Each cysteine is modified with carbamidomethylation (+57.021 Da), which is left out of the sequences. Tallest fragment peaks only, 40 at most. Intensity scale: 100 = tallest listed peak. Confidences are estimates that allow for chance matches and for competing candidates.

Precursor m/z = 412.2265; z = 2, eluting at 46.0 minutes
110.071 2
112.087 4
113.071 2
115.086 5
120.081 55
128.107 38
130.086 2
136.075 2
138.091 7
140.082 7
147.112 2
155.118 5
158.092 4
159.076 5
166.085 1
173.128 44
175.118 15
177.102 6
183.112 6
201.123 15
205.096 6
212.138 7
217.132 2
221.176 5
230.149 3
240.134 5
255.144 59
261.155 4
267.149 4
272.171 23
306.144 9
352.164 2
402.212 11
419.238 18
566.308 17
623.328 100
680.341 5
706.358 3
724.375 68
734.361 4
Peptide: VTGFFPR
Probability correct: 99%
PTMs: none
Error: -0.5 ppm
Protein match: YggT family protein (HMPREF9195_01323, A0AA87NSW9)
Protein positions: 150-156
Measured neutral mass: 822.438 Da
Explained peaks: 112.09 -> R-NH3 immonium, 120.08 -> F immonium, 158.09 -> y1-NH3, 159.08 -> internal TG, 173.13 -> a2, 175.12 -> y1, 177.10 -> internal GF-CO, 183.11 -> b2-H2O, 201.12 -> b2, 205.10 -> internal GF, 230.15 -> a3, 240.13 -> b3-H2O, 255.14 -> y2-NH3, 272.17 -> y2, 306.14 -> internal TGF, 352.16 -> internal GFF, 402.21 -> y3-NH3, 419.24 -> y3, 566.31 -> y4, 623.33 -> y5, 724.38 -> y6

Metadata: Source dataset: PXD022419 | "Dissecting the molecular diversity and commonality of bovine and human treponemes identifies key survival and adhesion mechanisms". Recorded for this sample: material: cell pellet. Proteolysis: trypsin. MS used: Q Exactive.